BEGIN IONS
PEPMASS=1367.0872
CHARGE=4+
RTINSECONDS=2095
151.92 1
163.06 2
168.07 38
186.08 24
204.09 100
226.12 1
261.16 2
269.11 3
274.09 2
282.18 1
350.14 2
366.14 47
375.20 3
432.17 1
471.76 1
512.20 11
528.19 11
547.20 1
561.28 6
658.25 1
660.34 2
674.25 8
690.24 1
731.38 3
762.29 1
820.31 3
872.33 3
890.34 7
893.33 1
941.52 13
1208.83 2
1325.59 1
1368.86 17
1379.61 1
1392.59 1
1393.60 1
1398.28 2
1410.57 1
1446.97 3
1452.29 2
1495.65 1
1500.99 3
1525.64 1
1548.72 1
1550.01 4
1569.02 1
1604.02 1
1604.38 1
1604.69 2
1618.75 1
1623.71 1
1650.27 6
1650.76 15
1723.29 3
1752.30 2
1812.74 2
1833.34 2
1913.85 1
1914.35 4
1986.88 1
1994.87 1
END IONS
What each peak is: y3 +GGK at 261.16 | y4 +N at 375.20 | y5 +W at 561.28 | y6 +V at 660.34 | y7 +A at 731.38 | y9 +PI at 941.52 | b2 +MH at 269.11 | b3 +Y at 432.17 | b4 +D at 547.20 | b6 +QS at 762.29 | b7 +Q at 890.34 | b11 at 1410.57 | b7-H2O at 872.33 | HexNAc-2H2O at 168.07 | HexNAc-H2O at 186.08 | HexNAc at 204.09 | NeuAc-H2O at 274.09 | HexHexNAc at 366.14 | HexHexNAcFuc at 512.20 | Hex2HexNAc at 528.19 | Y0++ at 1548.72 | Y1++ at 1650.27 | Y1+Fuc++ at 1723.29 | Y4++ at 1913.85 | Y5++ at 1994.87 | int. QP at 226.12 | int. PIA at 282.18 | Y1++ isotope at 1650.76 | Y4++ isotope at 1914.35
Possible identities:
  MHYDQSQPPYYNVTAM[Oxidation]NVPIAVWNGGK, glycosylated (about 2368 Da of glycan, composition uncertain), taking the precursor as the M+1 isotope peak (0.90)
Observed mass: 5464.320 Da

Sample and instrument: Protease: trypsin. Fragmentation | HCD.